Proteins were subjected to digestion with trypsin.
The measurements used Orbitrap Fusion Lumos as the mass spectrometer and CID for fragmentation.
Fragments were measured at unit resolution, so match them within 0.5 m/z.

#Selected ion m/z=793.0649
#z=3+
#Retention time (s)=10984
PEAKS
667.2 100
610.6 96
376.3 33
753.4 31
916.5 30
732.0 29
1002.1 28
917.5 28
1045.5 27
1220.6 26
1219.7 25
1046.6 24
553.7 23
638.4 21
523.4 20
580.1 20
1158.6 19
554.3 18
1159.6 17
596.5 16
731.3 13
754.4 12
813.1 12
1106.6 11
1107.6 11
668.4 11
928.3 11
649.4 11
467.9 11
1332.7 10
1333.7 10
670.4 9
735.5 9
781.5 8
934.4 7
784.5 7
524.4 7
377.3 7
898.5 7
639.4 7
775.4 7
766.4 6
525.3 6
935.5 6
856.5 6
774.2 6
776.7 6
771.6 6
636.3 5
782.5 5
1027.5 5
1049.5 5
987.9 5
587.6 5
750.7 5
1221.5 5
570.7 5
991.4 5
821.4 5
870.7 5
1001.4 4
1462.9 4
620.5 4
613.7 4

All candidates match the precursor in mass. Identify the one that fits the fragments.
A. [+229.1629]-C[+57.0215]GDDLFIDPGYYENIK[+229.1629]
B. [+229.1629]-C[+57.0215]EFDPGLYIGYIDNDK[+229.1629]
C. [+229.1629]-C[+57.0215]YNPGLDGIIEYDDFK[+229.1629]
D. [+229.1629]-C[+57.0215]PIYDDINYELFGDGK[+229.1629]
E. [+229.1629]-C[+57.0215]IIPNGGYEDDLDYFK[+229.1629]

C = [+229.1629]-C[+57.0215]YNPGLDGIIEYDDFK[+229.1629]. Matched b and y ions by option: 2 for A, 5 for B, 17 for C, 5 for D and 3 for E.

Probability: 0.99
Annotation: 376.3 (y1), 523.4 (y2), 638.4 (y3), 753.4 (y4), 916.5 (y5), 1045.5 (y6), 1158.6 (y7), 580.1 (y7++), 636.3 (y8++), 821.4 (b5), 934.4 (b6), 467.9 (b6++), 1049.5 (b7), 1106.6 (b8), 553.7 (b8++), 1219.7 (b9), 610.6 (b9++), 1332.7 (b10), 731.3 (b11++), 813.1 (b12++), 928.3 (b14++), 1001.4 (b15++), 620.5 (y3-H2O), 898.5 (y5-H2O), 1027.5 (y6-H2O), 649.4 (b3-H2O), 667.2 (b10++ or b3), 524.4 (y2 13C), 754.4 (y4 13C), 1159.6 (y7 13C), 1333.7 (b10 13C)